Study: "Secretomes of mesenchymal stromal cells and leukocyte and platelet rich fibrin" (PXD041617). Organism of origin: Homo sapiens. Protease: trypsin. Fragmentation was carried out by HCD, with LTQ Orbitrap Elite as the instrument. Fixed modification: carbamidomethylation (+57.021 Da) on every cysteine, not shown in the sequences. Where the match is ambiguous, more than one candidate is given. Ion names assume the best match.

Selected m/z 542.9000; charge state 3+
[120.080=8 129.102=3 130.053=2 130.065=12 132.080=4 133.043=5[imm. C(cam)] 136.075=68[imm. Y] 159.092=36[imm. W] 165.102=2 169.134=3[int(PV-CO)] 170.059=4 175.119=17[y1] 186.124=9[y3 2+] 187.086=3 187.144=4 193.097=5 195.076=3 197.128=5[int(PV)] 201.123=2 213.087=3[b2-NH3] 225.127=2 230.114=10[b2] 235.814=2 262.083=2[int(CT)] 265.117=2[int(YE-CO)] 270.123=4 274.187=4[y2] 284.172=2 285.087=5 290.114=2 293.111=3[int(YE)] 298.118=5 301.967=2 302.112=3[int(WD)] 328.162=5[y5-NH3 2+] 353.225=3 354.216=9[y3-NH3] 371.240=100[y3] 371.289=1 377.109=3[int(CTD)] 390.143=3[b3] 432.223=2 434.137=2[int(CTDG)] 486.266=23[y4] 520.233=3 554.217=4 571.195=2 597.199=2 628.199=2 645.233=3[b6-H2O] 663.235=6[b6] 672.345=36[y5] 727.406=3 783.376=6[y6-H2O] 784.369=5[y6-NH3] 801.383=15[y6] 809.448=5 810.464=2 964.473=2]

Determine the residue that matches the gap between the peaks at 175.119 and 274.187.
Difference 99.068, in line with valine (V) (residue mass 99.068).

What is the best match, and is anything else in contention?
TQCTDGYEWDPVR
Reliability: 99%
Alternatives: none close